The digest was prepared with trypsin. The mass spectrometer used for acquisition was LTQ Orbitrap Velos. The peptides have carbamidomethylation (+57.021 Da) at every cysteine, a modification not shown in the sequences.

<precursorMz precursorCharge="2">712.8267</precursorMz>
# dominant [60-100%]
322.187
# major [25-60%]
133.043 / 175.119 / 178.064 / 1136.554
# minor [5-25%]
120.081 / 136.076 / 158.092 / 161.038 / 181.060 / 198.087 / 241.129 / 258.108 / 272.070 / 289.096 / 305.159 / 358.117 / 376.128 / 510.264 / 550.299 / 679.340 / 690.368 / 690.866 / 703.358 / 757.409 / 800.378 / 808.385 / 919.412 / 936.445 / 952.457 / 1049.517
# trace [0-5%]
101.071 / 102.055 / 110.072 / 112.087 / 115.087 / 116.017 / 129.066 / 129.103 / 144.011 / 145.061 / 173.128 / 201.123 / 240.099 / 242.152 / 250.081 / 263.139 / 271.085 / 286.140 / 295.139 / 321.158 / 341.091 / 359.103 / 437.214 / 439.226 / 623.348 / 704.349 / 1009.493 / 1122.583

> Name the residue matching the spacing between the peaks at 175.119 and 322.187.
The difference is 147.068, which corresponds to phenylalanine (F), residue mass 147.068.

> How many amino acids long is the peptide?
11 residues long.

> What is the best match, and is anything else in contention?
{"CQSLQEELDFR": 0.99}

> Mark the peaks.
322.187 y2, 175.119 y1, 133.043 a1, 1136.554 y9, 289.096 b2, 808.385 y6, 936.445 y7, 358.117 b3-18, 120.081 imm(F), 272.070 b2-17, 919.412 y7-17, 679.340 y5, 376.128 b3, 158.092 y1-17, 1049.517 y8, 305.159 y2-17, 550.299 y4, 258.108 internal QE, 201.123 internal SL, 173.128 internal SL-28, 112.087 imm(R-17), 101.071 imm(Q), 437.214 y3, 271.085 b2-18, 102.055 imm(E), 359.103 b3-17, 242.152 internal LQ, 240.099 internal QE-18

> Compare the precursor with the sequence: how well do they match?
The calculated m/z equals 712.8274; accordingly, the error equals -0.9 ppm.

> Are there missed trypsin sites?
No, none.